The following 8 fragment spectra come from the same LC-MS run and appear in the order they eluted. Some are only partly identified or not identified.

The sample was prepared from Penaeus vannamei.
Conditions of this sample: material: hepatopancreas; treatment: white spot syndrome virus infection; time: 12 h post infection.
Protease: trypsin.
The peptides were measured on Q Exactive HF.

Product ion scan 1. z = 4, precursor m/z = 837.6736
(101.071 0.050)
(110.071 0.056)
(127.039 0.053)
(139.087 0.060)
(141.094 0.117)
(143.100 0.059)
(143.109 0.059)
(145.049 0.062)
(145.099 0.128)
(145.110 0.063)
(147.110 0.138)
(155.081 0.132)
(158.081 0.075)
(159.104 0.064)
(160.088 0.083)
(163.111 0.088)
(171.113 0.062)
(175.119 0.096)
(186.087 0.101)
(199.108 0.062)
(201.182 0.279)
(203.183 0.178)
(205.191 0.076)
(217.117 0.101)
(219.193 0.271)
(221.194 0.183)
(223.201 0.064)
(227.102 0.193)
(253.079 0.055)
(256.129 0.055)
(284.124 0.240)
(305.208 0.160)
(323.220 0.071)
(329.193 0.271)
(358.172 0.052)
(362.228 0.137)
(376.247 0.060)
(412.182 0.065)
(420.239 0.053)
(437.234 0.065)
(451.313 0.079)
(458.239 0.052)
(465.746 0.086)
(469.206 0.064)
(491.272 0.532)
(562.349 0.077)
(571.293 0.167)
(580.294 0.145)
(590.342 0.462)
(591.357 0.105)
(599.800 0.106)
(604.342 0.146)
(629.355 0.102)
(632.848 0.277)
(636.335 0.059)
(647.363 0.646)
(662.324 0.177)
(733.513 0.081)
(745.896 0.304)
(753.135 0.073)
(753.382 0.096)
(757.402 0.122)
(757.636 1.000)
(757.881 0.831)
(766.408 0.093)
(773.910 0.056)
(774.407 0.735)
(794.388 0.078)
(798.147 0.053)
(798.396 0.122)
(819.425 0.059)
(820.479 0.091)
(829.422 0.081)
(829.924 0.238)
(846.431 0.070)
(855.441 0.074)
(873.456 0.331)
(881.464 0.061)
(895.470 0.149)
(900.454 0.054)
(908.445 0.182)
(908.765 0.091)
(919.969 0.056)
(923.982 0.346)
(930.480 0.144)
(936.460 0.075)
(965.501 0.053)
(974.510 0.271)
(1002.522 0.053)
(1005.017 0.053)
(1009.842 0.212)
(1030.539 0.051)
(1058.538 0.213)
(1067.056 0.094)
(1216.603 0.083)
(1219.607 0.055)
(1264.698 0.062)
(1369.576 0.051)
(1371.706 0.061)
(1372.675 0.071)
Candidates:
* (itraq8)-GERGEVGPEGQTGLEGPEGP(ox)K(itraq8)GFEGPR | 90%
PTMs: an iTRAQ 8-plex tag on the N-terminus, oxidation on P20 and an iTRAQ 8-plex tag on K21 | Precursor mass error: -10.5 ppm | Share of listed intensity explained: 32% | Bonds covered: 14 of 26
Assignments: 774.407 is y(12)^2, 491.272 is b(2), 923.982 is y(15)^2, 745.896 is y(11)^2, 632.848 is y(9)^2, 974.510 is y(16)^2, 329.193 is y(3), 284.124 is int. GPE, 829.924 is y(13)-H2O^2, 1058.538 is b(26)^3, 662.324 is y(6), 895.470 is y(14)^2, 604.342 is y(8)^2, 362.228 is b(1), 599.800 is b(9)-NH3^2, 175.119 is y(1), 1067.056 is y(18)^2, 412.182 is int. PEGQ, 1264.698 is y(9), 965.501 is y(16)-H2O^2, 458.239 is y(4), 101.071 is immonium Q

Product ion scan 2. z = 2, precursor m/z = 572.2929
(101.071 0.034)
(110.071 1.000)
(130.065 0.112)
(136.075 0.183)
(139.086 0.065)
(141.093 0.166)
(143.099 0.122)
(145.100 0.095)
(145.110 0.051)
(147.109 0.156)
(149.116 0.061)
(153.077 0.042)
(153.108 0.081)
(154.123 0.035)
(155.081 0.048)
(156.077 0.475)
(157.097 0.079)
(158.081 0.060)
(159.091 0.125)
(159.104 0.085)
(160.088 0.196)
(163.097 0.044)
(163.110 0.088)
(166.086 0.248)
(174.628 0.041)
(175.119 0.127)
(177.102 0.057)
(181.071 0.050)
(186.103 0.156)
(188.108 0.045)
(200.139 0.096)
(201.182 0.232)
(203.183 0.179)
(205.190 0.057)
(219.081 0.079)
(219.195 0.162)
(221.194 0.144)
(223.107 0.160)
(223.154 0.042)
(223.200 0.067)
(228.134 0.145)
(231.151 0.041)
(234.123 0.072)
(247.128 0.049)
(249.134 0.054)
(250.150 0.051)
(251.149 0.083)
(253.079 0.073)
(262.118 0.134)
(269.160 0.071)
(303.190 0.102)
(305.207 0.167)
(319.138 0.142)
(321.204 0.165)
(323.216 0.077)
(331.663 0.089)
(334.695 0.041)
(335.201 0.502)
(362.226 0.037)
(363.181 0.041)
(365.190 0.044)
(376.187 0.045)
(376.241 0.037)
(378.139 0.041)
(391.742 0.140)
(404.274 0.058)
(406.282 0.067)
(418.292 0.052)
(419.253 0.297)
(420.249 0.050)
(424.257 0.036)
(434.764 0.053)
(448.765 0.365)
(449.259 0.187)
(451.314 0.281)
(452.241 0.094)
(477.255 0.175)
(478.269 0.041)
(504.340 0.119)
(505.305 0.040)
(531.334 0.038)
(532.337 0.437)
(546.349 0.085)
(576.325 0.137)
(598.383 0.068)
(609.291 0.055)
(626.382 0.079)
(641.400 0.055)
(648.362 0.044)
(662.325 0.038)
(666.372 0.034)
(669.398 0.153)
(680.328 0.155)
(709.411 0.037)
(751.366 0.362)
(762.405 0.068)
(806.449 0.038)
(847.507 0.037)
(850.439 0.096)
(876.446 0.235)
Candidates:
* (itraq8)-C(cam)GSAAVAGF | 80%
Assignments: 751.366 is b(5), 166.086 is y(1), 223.107 is y(2), 680.328 is b(4), 850.439 is b(6), 609.291 is b(3), 662.325 is b(4)-H2O

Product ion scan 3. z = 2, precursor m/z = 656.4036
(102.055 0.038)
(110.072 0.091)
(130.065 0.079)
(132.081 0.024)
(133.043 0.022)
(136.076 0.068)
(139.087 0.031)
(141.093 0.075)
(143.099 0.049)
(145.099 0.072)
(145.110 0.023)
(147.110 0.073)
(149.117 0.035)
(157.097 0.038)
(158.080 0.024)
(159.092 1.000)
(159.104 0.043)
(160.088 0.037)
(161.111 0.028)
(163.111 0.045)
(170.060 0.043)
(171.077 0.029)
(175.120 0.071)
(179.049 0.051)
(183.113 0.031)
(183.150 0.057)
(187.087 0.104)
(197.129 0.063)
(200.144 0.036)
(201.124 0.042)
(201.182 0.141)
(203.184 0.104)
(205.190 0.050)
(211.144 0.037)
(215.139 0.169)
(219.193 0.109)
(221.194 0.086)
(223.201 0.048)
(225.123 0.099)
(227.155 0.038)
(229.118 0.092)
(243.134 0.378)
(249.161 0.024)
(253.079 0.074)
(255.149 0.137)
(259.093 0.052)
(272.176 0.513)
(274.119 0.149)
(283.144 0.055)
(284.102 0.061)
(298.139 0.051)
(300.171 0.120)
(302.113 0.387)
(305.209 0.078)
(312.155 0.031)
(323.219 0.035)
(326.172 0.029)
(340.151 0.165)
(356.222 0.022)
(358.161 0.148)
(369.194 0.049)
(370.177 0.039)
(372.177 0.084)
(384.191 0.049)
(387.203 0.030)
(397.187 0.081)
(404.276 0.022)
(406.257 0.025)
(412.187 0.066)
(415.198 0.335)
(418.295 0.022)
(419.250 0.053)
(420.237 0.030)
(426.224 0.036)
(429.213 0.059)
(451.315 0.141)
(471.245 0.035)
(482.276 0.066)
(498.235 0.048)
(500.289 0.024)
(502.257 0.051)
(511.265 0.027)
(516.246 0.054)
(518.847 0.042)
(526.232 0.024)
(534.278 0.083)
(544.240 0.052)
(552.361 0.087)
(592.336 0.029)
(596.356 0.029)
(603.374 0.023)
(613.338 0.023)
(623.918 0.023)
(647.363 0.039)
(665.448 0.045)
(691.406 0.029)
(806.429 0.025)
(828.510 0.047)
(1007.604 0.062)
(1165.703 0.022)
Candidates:
* (itraq8)-NAIIPLNPR | 40%
Assignments: 272.176 is y(2), 255.149 is y(2)-NH3, 175.120 is y(1), 482.276 is y(4)-NH3, 419.250 is b(1), 369.194 is y(3)-NH3, 596.356 is y(5), 603.374 is b(3)

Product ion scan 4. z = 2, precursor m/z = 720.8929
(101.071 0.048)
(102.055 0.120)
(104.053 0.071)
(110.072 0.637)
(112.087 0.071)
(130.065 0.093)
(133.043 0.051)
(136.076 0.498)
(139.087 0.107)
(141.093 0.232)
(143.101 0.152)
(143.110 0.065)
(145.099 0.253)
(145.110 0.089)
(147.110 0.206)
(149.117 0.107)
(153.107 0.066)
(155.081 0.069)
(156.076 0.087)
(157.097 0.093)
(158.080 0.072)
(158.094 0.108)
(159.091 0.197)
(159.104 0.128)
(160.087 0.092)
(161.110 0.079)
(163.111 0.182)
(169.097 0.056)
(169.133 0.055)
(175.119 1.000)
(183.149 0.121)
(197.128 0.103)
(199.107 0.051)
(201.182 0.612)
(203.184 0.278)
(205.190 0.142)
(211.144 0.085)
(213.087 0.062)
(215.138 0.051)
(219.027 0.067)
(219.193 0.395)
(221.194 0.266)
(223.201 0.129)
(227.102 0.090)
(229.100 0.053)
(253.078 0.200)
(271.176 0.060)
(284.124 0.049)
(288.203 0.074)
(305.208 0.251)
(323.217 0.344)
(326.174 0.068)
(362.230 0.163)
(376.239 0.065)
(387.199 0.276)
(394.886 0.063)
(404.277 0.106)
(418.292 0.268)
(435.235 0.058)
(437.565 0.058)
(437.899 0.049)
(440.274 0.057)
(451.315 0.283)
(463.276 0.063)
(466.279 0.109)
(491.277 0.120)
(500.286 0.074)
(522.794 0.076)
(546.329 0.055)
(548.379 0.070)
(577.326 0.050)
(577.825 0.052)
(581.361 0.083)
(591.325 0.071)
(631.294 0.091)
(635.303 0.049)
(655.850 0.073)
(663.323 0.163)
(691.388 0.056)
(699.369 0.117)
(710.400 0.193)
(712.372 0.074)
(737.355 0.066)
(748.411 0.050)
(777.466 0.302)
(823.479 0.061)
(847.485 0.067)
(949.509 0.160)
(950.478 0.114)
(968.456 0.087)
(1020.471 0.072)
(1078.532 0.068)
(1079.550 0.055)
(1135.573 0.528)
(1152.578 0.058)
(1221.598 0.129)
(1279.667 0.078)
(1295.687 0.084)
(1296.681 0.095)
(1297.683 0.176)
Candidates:
* (itraq8)-GEGDFASLAIR selected as M+1 | 99%
PTMs: an iTRAQ 8-plex tag on the N-terminus | Share of listed intensity explained: 19% | Bonds covered: 6 of 10
Assignments: 175.119 is y(1), 777.466 is y(7), 663.323 is b(4), 362.230 is b(1), 949.509 is y(9), 102.055 is immonium E, 491.277 is b(2), 158.094 is y(1)-NH3, 968.456 is b(7), 288.203 is y(2), 112.087 is immonium R-NH3, 1078.532 is y(10), 463.276 is a(2), 271.176 is y(2)-NH3, 1152.578 is b(9)

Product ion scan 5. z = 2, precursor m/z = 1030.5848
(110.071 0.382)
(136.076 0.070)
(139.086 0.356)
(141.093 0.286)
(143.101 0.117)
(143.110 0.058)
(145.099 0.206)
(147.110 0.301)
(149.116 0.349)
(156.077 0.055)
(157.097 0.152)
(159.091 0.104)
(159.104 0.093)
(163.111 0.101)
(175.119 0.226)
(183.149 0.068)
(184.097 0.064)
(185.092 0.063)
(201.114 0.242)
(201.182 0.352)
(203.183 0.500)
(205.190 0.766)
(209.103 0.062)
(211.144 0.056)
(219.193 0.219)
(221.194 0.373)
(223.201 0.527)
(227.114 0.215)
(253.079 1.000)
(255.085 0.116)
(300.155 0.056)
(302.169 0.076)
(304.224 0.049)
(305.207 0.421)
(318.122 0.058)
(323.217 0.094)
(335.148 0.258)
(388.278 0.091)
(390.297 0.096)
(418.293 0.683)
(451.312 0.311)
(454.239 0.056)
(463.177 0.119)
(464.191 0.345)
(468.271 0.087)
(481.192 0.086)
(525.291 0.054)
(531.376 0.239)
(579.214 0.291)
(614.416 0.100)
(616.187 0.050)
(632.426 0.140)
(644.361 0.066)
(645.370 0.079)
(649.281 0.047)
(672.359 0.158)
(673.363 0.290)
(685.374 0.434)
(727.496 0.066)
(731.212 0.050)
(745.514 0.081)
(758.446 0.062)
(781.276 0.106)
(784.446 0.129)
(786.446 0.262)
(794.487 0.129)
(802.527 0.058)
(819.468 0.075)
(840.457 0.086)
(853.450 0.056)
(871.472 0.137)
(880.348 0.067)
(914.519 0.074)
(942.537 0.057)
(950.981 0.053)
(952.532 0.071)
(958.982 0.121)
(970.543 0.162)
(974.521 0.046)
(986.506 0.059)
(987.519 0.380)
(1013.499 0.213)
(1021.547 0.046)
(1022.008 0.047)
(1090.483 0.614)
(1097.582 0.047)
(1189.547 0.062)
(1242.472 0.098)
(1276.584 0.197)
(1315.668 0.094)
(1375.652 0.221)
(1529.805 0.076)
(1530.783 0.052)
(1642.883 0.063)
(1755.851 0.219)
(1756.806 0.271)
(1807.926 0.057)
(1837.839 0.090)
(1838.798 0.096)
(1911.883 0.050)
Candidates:
* (itraq8)-IITIGYGEDK(itraq8)EIT | 65%
Assignments: 418.293 is b(1), 531.376 is b(2), 632.426 is b(3), 794.487 is y(4), 614.416 is b(3)-H2O, 390.297 is a(1), 1315.668 is y(9), 745.514 is b(4), 1529.805 is y(11), 914.519 is b(11)^2, 136.076 is immonium Y, 727.496 is b(4)-H2O, 1642.883 is y(12), 802.527 is b(5), 1021.547 is y(6)-NH3

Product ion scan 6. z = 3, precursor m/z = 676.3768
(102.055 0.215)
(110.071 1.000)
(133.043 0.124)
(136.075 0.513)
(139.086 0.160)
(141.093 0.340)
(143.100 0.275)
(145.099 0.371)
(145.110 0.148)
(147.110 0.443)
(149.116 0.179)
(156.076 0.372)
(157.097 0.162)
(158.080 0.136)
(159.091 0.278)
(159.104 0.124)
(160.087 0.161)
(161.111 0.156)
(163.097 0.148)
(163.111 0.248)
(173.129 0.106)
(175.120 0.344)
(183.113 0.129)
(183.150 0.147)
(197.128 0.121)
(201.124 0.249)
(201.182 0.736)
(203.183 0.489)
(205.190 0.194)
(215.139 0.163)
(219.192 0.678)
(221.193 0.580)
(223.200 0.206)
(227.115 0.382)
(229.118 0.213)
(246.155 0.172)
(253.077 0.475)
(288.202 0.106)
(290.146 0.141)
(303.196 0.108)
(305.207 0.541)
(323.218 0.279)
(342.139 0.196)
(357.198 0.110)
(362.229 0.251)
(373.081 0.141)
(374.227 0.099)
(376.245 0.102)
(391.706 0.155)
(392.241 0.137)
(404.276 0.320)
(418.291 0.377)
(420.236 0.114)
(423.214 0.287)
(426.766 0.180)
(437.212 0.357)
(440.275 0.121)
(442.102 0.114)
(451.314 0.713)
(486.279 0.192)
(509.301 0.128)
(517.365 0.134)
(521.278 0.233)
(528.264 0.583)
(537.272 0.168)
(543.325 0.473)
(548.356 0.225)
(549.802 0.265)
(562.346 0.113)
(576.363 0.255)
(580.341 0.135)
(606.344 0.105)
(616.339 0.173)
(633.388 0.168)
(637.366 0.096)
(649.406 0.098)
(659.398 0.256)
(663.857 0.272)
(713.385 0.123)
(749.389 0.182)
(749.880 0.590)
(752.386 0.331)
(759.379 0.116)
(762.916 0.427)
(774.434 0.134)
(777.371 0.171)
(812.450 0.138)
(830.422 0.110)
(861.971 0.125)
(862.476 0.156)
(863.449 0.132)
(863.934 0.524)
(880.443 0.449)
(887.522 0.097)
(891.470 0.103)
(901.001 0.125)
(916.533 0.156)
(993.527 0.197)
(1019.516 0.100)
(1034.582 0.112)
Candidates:
* (itraq8)-GFAGDAGLFIK(itraq8)DHA | 90%
PTMs: an iTRAQ 8-plex tag on the N-terminus and an iTRAQ 8-plex tag on K11 | Precursor mass error: -0.6 ppm | Share of listed intensity explained: 15% | Bonds covered: 11 of 13
Assignments: 110.071 is immonium H, 880.443 is b(7), 227.115 is y(2), 752.386 is b(5), 362.229 is b(1), 993.527 is b(8), 342.139 is y(3), 580.341 is b(3), 774.434 is y(4), 509.301 is b(2), 901.001 is b(12)^2, 1034.582 is y(6), 887.522 is y(5), 637.366 is b(4)

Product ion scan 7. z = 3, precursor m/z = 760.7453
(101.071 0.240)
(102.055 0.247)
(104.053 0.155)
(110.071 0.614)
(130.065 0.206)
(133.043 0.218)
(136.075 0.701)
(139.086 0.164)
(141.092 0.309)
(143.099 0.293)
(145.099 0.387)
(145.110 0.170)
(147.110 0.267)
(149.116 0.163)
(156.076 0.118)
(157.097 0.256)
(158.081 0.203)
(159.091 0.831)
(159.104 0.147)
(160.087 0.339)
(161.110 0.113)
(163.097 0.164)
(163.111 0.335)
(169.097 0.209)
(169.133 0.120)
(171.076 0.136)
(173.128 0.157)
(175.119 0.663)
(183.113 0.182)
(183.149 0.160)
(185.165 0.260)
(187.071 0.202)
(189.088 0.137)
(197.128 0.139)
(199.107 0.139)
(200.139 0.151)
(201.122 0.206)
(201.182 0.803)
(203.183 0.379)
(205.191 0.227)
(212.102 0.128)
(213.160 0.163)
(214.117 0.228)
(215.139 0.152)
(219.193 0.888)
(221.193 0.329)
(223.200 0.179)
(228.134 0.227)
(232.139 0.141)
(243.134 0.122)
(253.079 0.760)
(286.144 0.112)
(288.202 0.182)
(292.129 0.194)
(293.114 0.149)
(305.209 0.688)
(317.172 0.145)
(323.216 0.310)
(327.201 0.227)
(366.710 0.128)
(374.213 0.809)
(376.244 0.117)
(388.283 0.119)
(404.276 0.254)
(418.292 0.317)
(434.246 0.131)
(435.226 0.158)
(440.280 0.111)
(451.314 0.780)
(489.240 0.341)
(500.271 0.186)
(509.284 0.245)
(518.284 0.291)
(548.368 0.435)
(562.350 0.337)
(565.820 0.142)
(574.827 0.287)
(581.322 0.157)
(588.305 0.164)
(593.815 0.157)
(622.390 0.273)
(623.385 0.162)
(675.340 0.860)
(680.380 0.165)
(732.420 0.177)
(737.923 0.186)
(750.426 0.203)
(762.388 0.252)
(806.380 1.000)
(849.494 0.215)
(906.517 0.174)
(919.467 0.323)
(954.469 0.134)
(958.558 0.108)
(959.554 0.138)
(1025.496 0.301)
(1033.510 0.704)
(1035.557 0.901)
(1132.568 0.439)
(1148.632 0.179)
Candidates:
* K(itraq8)ESTVGEIVNLMSVDAQR | 99%
PTMs: an iTRAQ 8-plex tag on K1 | Precursor mass error: +1.9 ppm | Share of listed intensity explained: 36% | Bonds covered: 14 of 17
Assignments: 806.380 is y(7), 1035.557 is b(7), 675.340 is y(6), 374.213 is y(3), 1033.510 is y(9), 305.209 is tag ion, 175.119 is y(1), 1132.568 is y(10), 489.240 is y(4), 562.350 is b(2), 919.467 is y(8), 518.284 is b(7)^2, 574.827 is b(8)^2, 102.055 is immonium E, 509.284 is b(7)-H2O^2, 101.071 is immonium Q, 327.201 is int. IVN, 849.494 is b(5), 750.426 is b(4), 737.923 is b(11)^2, 1148.632 is b(8), 732.420 is b(4)-H2O, 906.517 is b(6), 588.305 is y(5), 104.053 is immonium M, 565.820 is b(8)-H2O^2, 366.710 is b(4)-H2O^2, 286.144 is y(5)-NH3^2

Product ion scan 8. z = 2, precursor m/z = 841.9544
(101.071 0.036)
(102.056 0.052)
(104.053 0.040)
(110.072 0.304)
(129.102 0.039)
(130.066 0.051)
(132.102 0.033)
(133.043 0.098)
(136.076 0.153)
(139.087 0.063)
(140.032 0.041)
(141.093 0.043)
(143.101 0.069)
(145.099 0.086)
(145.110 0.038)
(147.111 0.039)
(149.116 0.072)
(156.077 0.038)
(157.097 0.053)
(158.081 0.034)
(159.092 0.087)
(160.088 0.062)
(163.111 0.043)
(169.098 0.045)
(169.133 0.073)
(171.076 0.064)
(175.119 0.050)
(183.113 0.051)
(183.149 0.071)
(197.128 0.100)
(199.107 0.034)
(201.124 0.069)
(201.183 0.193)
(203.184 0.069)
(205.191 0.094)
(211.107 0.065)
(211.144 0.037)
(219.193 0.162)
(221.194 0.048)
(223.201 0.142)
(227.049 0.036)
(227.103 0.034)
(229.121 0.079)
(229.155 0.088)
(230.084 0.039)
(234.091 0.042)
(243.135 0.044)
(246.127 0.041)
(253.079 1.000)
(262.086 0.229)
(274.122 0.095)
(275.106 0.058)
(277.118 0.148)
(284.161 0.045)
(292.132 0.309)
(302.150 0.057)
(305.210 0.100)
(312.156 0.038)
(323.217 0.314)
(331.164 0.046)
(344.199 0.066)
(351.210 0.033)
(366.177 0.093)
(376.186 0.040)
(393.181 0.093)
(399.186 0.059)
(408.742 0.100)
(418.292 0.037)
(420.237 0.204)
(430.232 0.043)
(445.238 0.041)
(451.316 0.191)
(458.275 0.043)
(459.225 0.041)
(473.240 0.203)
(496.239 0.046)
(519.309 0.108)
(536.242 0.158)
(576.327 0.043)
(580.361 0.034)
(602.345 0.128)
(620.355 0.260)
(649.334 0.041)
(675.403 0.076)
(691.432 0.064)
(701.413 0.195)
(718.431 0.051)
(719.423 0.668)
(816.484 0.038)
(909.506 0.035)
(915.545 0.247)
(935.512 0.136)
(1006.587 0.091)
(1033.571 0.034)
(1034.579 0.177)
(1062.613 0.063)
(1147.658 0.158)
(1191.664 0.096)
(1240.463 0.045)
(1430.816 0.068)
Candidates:
* (itraq8)-DVTVPVFEVTC(cam)L | 99%
PTMs: an iTRAQ 8-plex tag on the N-terminus and carbamidomethylation on C11 | Precursor mass error: +2.3 ppm | Share of listed intensity explained: 31% | Bonds covered: 11 of 11
Assignments: 719.423 is b(4), 292.132 is y(2), 620.355 is b(3), 915.545 is b(6), 420.237 is b(1), 473.240 is int. PVFE, 701.413 is b(4)-H2O, 602.345 is b(3)-H2O, 519.309 is b(2), 305.210 is tag ion, 133.043 is immonium C(cam), 1191.664 is b(8), 274.122 is y(2)-H2O, 393.181 is y(3), 344.199 is int. PVF, 691.432 is a(4), 1062.613 is b(7), 102.056 is immonium E, 376.186 is int. VFE, 816.484 is b(5), 132.102 is y(1)